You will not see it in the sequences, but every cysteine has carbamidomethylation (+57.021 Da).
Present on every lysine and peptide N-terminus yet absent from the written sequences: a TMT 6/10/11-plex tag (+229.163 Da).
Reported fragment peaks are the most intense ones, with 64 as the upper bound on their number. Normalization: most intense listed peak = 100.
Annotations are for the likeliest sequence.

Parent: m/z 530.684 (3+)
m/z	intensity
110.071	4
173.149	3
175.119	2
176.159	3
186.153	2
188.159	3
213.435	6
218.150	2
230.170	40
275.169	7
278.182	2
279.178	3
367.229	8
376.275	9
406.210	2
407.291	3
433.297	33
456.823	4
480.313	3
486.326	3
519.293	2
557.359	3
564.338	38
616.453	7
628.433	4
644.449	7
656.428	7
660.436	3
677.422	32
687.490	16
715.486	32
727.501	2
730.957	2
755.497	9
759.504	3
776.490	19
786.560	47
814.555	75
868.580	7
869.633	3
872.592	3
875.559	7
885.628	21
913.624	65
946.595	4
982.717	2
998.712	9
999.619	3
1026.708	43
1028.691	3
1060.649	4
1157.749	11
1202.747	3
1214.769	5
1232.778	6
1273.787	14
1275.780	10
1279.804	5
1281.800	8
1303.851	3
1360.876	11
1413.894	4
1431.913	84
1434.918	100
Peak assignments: {"y1": 376.275, "y2": 433.297, "y3": 564.338, "y4": 677.422, "y5": 776.490, "y6": 875.559, "y7": 946.595, "y8": 1303.851, "b2": 644.449, "b3": 715.486, "b4": 814.555, "b5": 913.624, "b6": 1026.708, "b7": 1157.749, "b8": 1214.769, "a2": 616.453, "a3": 687.490, "a4": 786.560, "a5": 885.628, "a6": 998.712, "whole tag": 230.170}
Rank 1: GKAVVLMGK (0.99)
PTMs: only the fixed ones
Elemental formula: C64[13C]12H135N14[15N]3O16S
Calculated mass: 1589.0307 Da
Protein: Large ribosomal subunit protein uL10 (RPLP0, P05388)
Location: 49-57
Residues whose order the peaks leave open: none

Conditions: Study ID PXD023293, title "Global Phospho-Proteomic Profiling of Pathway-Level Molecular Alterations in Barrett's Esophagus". The sample originates from Homo sapiens. Experimental condition: material: esophageal biopsy; multiplexed: Barrett's esophagus, paired adjacent normal and non-Barrett's control biopsies. Protein cleavage by trypsin. Which instrument? Q Exactive HF-X. These are deconvoluted peaks, so an ion of higher charge, the precursor included, can appear at its 1+ m/z.